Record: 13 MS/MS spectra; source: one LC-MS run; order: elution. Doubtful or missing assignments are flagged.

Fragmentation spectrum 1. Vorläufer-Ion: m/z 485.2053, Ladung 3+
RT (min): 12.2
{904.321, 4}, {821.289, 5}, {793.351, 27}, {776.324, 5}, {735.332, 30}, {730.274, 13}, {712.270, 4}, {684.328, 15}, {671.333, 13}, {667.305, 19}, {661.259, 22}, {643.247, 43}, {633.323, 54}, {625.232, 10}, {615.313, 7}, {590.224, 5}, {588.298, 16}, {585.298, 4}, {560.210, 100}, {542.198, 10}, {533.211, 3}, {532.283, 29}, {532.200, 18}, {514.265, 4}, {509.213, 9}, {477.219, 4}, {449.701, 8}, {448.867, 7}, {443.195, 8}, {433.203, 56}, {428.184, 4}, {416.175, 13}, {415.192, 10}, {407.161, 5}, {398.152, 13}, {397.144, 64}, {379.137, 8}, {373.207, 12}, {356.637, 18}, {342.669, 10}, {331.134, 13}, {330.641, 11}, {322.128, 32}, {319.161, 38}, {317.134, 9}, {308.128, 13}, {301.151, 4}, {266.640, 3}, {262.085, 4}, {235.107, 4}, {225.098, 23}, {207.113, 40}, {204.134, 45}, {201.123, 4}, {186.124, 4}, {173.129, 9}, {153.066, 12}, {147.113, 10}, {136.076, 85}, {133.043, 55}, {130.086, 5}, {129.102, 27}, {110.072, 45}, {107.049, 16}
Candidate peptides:
1. HSGDYTC(cam)TVNN(deam)GK (confidence 99%)
Mass error: +0.1 ppm | Precursor neutral mass: 1452.594 Da
Assignments:
b5 560.210
immonium Y 136.076
b4 397.144
y4 433.203
immonium C(cam) 133.043
y6 633.323
y2 204.134
immonium H 110.072
b6-H2O 643.247
y3 319.161
b6-H2O++ 322.128
y7 793.351
y1-H2O 129.102
b2 225.098
b6 661.259
y4-NH3 416.175
b6++ 331.134
y4-H2O 415.192
y1 147.113
b5-H2O 542.198
int(TV-CO) 173.129
b4-H2O 379.137
y6-H2O 615.313
b7 821.289
y7-NH3 776.324
y1-NH3 130.086
b8-H2O 904.321
int(TV) 201.123
y2-H2O 186.124
int(TC(cam)) 262.085
y3-H2O 301.151
y5++ 266.640

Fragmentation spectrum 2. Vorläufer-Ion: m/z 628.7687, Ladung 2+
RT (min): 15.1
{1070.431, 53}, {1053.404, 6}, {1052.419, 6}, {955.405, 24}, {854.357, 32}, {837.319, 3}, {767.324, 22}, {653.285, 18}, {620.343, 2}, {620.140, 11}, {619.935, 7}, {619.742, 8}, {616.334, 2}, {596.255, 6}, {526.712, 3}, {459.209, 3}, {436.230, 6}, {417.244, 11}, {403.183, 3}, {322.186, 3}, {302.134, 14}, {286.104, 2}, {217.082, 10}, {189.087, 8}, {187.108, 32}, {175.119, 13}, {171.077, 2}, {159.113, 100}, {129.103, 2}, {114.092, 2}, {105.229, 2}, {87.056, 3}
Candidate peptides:
1. SVDTSNGC(cam)NFR (confidence 99%)
Mass error: -1.8 ppm | Precursor neutral mass: 1255.523 Da | Peptide ends: one end was not made by the enzyme
Assignments:
a2 159.113
y9 1070.431
b2 187.108
y7 854.357
y8 955.405
y6 767.324
y5 653.285
b3 302.134
y1 175.119
int(DT) 217.082
int(TS) 189.087
y3 436.230
y9-H2O 1052.419
y9-NH3 1053.404
y4 596.255
y9-H2O++ 526.712
y2 322.186
b4 403.183
immonium N 87.056
int(TS-H2O) 171.077

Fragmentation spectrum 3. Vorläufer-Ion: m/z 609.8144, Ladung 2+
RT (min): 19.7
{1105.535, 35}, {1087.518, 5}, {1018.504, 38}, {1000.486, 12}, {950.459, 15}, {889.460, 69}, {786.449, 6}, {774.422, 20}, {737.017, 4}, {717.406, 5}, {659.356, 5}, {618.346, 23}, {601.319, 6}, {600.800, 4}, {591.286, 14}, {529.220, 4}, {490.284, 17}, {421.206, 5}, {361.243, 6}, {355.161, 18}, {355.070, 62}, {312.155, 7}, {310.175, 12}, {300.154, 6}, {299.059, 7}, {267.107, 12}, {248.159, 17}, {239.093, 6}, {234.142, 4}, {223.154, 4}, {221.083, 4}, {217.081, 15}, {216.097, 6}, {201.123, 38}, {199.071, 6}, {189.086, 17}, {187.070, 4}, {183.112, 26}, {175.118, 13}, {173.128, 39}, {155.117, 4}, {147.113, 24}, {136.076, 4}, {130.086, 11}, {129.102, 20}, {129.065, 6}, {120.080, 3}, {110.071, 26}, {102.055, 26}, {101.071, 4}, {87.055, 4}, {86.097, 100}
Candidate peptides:
1. LSEN(deam)GVQEITK (confidence 99%)
Mass error: +0.2 ppm | Precursor neutral mass: 1217.614 Da
Assignments:
immonium L/I 86.097
y8 889.460
a2 173.128
b2 201.123
y9 1018.504
y10 1105.535
b2-H2O 183.112
immonium E 102.055
y1 147.113
y5 618.346
y7 774.422
y1-H2O 129.102
y2 248.159
y4 490.284
int(SE-CO) 189.086
int(SE) 217.081
y9-H2O 1000.486
y1-NH3 130.086
b3-H2O 312.155
y5-NH3 601.319
int(SE-H2O) 199.071
y3 361.243
y6 717.406
y10-H2O 1087.518
immonium Q 101.071
parent-H2O++ 600.800

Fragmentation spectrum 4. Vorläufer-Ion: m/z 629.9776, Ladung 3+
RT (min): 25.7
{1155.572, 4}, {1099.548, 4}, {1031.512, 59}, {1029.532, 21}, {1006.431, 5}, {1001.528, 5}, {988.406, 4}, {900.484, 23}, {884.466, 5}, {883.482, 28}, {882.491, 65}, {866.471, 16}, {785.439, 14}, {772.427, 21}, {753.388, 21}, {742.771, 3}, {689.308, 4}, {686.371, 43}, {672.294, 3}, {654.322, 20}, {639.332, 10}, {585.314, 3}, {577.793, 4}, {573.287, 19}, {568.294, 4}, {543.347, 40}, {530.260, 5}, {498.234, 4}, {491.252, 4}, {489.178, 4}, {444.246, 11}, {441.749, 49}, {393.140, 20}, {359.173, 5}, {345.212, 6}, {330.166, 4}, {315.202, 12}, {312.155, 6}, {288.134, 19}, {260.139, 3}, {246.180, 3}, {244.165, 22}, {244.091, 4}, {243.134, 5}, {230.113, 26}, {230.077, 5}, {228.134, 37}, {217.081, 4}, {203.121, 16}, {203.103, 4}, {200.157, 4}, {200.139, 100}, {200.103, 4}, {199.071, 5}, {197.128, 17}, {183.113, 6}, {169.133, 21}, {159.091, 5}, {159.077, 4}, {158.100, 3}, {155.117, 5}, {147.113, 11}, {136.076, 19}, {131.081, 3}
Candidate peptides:
1. TGSSINETSEPVIEEAPK (confidence 99%)
Mass error: +0.0 ppm | Precursor neutral mass: 1886.911 Da
Assignments:
y8 882.491
y8++ 441.749
y6 686.371
y2 244.165
y5 573.287
y7 785.439
y3 315.202
y4 444.246
y1 147.113
int(PVIEEA) 639.332
b10 1006.431
b7 689.308
b2 159.077
int(PVIEE) 568.294
a2 131.081

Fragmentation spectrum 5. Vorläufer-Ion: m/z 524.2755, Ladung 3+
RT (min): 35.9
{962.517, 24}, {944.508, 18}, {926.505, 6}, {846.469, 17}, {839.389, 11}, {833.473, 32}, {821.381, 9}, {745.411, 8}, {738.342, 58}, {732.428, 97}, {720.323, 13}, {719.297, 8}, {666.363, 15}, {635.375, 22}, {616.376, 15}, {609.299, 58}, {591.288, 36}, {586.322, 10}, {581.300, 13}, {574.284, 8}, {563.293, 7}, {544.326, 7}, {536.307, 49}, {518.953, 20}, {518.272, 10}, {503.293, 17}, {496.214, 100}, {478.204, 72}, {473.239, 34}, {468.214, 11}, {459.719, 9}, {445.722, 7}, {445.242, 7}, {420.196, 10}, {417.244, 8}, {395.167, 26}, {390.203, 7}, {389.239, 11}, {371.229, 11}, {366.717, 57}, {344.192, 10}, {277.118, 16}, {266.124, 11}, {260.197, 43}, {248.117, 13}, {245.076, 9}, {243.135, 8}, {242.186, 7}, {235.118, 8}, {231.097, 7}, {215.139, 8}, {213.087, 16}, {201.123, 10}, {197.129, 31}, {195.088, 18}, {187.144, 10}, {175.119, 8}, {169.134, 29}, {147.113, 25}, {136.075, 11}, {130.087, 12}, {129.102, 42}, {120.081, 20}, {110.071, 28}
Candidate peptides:
1. HGAETIETPVFELK (confidence 99%)
Mass error: +0.5 ppm | Precursor neutral mass: 1569.805 Da | Peptide ends: one end was not made by the enzyme
Assignments:
b5 496.214
y6 732.428
b5-H2O 478.204
b6 609.299
b7 738.342
y6++ 366.717
y4 536.307
y2 260.197
y1-H2O 129.102
b6-H2O 591.288
int(PVFE) 473.239
y7 833.473
int(PV) 197.129
int(PV-CO) 169.134
immonium H 110.071
b4 395.167
y1 147.113
y8 962.517
y5 635.375
immonium F 120.081
b2 195.088
y8-H2O 944.508
int(ET-H2O) 213.087
int(FE) 277.118
b3-H2O 248.117
a6 581.300
b7-H2O 720.323
y1-NH3 130.087
b3 266.124
y3-H2O 371.229
y3 389.239
b8 839.389
int(PVFEL) 586.322
b8++ 420.196
parent-H2O+++ 518.272
int(TI-CO) 187.144
b9-H2O++ 459.719
b8-H2O 821.381
int(TI) 215.139
y7++ 417.244
int(IE) 243.135
int(TPVF) 445.242
int(FEL) 390.203
y2-H2O 242.186
int(ET) 231.097

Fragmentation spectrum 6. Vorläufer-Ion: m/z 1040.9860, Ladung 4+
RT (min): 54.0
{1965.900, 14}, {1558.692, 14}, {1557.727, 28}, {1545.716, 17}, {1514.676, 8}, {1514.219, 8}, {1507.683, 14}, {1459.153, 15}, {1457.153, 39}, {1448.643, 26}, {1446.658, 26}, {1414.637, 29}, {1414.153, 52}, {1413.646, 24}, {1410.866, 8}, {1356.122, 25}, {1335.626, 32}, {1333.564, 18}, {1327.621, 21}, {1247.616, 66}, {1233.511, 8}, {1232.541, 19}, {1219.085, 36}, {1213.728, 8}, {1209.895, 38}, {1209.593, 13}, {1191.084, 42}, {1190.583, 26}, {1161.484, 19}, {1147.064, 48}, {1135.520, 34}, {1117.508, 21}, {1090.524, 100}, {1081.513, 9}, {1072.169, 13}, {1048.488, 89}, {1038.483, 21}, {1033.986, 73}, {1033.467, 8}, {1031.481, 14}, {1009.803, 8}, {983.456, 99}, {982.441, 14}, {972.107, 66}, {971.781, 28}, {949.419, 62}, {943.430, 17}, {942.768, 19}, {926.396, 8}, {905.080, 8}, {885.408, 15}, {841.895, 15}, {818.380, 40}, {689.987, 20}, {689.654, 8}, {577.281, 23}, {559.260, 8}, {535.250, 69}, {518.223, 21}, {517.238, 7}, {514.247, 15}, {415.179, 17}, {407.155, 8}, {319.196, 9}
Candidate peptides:
1. KNEYPWMVSLSN(deam)GC(cam)GGSIITPWHVLTAAHC(cam)TDEETAK (confidence 90%)
Mass error: +1.7 ppm | Precursor neutral mass: 4159.915 Da
Assignments:
y19++ 1090.524
y17++ 983.456
b8 1048.488
y18++ 1033.986
b4 535.250
y23++ 1247.616
y27+++ M+1 972.107
b7 949.419
y26++ M+1 1414.153
y20++ 1147.064
y21++ M+1 1191.084
b6 818.380
y27++ 1457.153
y22++ 1219.085
b9 1135.520
b11 1335.626
y27+++ 971.781
y13 1446.658
y27-NH3++ 1448.643
y21++ 1190.583
y25++ 1356.122
y26++ 1413.646
y5 577.281
b9-H2O 1117.508
b4-NH3 518.223
y24++ 1327.621
y29+++ 1038.483
y18+++ M+1 689.987
y26+++ 942.768
y10 1161.484
y12 1333.564
int(PWM) 415.179
y14 1545.716
y24+++ 885.408
y15++ 841.895
int(PWMV) 514.247
b18-H2O++ 982.441
b8-NH3 1031.481
y17 1965.900
b13 1507.683
y3 319.196
y19-H2O++ 1081.513
y18+++ 689.654
b9-H2O++ 559.260
b17-NH3++ 926.396
int(NEY) 407.155
b4-H2O 517.238

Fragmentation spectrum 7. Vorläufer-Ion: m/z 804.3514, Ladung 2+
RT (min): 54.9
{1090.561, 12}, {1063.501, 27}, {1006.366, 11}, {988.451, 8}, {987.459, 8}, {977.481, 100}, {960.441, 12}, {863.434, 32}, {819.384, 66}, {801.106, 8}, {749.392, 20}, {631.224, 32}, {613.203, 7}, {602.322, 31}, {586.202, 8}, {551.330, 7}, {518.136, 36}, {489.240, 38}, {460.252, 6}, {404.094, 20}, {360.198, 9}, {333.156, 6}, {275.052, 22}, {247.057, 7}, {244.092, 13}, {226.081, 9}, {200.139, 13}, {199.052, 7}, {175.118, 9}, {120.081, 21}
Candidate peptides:
1. C(pyrocam)MENINNFLENAR (confidence 75%)
2. another sequence or form (confidence 25%)
Precursor neutral mass: 1606.688 Da
Assignments:
y8 977.481
y4 489.240
b4 518.136
b5 631.224
y7 863.434
y5 602.322
b2 275.052
immonium F 120.081
y6 749.392
b3 404.094
int(EN) 244.092
y9 1090.561
b8 1006.366
y1 175.118
y3 360.198
int(EN-H2O) 226.081
a2 247.057
b5-H2O 613.203

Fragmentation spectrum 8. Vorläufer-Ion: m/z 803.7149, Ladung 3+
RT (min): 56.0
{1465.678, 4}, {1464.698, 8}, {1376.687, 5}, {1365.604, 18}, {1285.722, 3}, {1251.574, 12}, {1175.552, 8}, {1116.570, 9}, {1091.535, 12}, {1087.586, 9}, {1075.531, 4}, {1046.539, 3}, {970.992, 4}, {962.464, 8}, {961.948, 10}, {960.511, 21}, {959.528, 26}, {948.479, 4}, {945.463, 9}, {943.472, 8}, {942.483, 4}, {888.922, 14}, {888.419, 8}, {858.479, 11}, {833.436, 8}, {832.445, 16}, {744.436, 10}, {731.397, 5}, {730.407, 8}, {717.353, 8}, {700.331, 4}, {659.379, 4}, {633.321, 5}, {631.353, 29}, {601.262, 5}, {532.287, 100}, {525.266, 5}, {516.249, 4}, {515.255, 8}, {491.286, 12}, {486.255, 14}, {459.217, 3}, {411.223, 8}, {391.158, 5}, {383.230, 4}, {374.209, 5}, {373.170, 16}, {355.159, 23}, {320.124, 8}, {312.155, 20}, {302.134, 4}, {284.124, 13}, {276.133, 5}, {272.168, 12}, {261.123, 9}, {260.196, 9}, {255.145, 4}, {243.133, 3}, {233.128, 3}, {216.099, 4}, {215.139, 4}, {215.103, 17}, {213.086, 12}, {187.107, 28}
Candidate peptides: unassigned
Precursor neutral mass: 2408.123 Da

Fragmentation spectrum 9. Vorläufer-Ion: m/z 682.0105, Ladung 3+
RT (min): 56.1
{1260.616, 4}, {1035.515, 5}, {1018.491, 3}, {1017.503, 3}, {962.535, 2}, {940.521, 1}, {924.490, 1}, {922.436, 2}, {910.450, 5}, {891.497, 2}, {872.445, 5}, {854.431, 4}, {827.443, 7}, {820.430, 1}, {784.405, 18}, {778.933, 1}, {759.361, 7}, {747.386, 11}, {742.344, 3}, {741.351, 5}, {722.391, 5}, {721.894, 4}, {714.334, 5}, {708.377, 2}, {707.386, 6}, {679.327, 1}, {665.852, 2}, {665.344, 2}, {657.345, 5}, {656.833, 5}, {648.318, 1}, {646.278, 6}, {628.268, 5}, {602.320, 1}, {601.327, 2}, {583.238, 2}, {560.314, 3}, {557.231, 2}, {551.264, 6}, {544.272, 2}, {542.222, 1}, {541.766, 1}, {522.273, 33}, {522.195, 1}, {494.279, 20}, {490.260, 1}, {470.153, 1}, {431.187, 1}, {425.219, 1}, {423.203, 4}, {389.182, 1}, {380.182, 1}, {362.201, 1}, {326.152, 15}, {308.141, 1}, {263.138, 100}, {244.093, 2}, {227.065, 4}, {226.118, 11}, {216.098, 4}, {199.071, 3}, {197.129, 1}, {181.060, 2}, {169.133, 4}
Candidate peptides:
1. EDENLLQNFISHIQNTK via the M+1 peak (confidence 90%)
Precursor neutral mass: 2043.010 Da (M+1 peak)
Assignments:
y7 827.443
y11-NH3++ 656.833
b6 714.334
y6-H2O 722.391
y12++ 721.894
b2-H2O 227.065
y11++ M+1 665.852
y10++ 601.327
b5-H2O 583.238
y11++ 665.344
b4-H2O 470.153
y4 490.260
y8 940.521
y3 362.201

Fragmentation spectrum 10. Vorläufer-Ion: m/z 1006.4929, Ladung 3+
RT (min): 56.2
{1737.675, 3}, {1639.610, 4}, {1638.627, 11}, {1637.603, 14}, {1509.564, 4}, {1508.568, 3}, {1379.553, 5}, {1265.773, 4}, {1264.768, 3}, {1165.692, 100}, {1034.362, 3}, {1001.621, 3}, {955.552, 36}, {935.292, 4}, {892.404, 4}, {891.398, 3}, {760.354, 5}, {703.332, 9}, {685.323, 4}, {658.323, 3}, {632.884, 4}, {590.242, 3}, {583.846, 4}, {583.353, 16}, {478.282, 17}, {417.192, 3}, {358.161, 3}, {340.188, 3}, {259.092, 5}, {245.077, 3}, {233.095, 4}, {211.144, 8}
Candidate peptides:
1. TMLEDLGM(ox)DEDEEEVVPLPNVNSAILK via the M+1 peak (confidence 90%)
Precursor neutral mass: 3016.457 Da (M+1 peak)
Assignments:
y11 1165.692
y9 955.552
y9++ 478.282
y11++ 583.353
b6 703.332
int(PL) 211.144
b7 760.354
int(EE) 259.092
y12 M+1 1265.773
b2 233.095
y12++ 632.884
b6-H2O 685.323
int(ED) 245.077
y12 1264.768
int(LED) 358.161

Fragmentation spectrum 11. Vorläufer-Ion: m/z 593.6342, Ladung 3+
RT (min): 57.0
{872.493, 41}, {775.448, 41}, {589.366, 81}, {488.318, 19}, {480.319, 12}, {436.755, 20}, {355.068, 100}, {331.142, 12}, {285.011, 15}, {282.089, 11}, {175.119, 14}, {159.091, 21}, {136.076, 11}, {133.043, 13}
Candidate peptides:
1. LGC(cam)FSLNDPWTSLIR (confidence 90%)
Mass error: -0.8 ppm | Precursor neutral mass: 1777.881 Da
Assignments:
y5 589.366
y6 775.448
y7 872.493
immonium W 159.091
y7++ 436.755
y4 488.318
y1 175.119
immonium C(cam) 133.043
b3 331.142

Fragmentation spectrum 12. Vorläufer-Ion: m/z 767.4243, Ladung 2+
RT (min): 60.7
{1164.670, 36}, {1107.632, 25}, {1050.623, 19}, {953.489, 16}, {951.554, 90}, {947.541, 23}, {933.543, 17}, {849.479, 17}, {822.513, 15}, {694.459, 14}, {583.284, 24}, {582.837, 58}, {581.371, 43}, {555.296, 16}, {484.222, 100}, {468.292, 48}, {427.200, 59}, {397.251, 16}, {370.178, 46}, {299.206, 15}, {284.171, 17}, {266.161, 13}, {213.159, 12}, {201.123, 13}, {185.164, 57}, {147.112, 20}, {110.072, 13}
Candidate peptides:
1. C(pyrocam)LLGGVEQIIALHK (confidence 70%)
2. another sequence or form (confidence 30%)
Precursor neutral mass: 1532.834 Da
Assignments:
b5 484.222
y8 951.554
b4 427.200
y11++ 582.837
y4 468.292
b3 370.178
y5 581.371
y11 1164.670
y10 1107.632
b6 583.284
y1 147.112
y9 1050.623
y2 284.171
y8-H2O 933.543
y3 397.251
a6 555.296
b9 953.489
y7 822.513
y6 694.459
immonium H 110.072
y2-H2O 266.161

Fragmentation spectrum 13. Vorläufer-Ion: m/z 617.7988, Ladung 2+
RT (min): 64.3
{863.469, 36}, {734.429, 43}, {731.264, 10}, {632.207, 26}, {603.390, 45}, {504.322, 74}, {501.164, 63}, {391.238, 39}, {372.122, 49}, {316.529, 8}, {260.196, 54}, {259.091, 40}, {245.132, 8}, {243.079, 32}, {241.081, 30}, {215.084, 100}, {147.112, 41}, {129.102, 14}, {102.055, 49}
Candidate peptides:
1. C(pyrocam)VEEMVLMLK (confidence 75%)
2. another sequence or form (confidence 25%)
Precursor neutral mass: 1233.583 Da
Assignments:
a2 215.084
y4 504.322
b4 501.164
y2 260.196
b3 372.122
immonium E 102.055
y5 603.390
y6 734.429
y1 147.112
int(EE) 259.091
y3 391.238
y7 863.469
b2 243.079
int(EE-H2O) 241.081
b5 632.207
y1-H2O 129.102
b6 731.264
int(LM) 245.132

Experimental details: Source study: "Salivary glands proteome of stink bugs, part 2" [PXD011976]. The sample originates from Nezara viridula. Conditions of this sample: material: salivary glands; sex and stage: mature female; extract: soluble protein extract, trypsin digest. The protease used was trypsin. Run on Q Exactive Plus.